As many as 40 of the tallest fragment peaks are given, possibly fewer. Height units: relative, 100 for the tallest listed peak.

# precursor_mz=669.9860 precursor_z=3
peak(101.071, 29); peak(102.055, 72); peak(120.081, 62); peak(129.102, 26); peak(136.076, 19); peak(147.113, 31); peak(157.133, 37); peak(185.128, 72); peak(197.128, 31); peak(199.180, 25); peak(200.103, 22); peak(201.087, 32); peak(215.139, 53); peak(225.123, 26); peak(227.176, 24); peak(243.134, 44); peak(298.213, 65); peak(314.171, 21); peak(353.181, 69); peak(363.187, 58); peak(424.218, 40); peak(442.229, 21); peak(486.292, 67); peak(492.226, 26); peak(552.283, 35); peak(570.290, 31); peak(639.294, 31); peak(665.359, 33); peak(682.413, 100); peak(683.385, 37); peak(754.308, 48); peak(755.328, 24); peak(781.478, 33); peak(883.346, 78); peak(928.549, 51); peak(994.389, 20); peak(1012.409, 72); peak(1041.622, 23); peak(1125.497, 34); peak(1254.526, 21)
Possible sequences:
  ELQAQIAELQ[+0.9840]EDFESEK - 99%
Modified residues: deamidation on Q10; Elemental formula: C86H134N20O35; Matched intensity: 64%; Cleavages seen: 11 of 16; Protein's organism: Homo sapiens; Measured neutral mass: 2006.936 Da; Order taken from the database: E1-L2, Q3-A4, Q10-D12, S15-E16
Fragment annotation:
  147.113 y1 +K
  363.187 y3 +SE
  492.226 y4 +E
  639.294 y5 +F
  1012.409 y8 +Q[+0.9840]ED
  1125.497 y9 +L
  1254.526 y10 +E
  243.134 b2 +EL
  442.229 b4 +QA
  570.290 b5 +Q
  683.385 b6 +I
  129.102 y1-H2O
  994.389 y8-H2O
  225.123 b2-H2O
  353.181 b3-H2O
  424.218 b4-H2O
  552.283 b5-H2O
  665.359 b6-H2O
  102.055 a1
  215.139 a2
  157.133 int IA-CO
  185.128 int IA
  200.103 int QA
  201.087 int AE
  314.171 int IAE
  101.071 imm. Q
  120.081 imm. F

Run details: Organism of origin: Homo sapiens. Conditions of this sample: strain: HUVEC; material: endothelial cell lysate immunoprecipitate; genotype: p130Cas 15F mutant overexpression; treatment: VEGF; time: 30 min; extract: p130Cas IP; method: nanoLC-MS/MS Q Exactive, label-free DDA. The digest was prepared with trypsin. MS/MS fragmentation: HCD.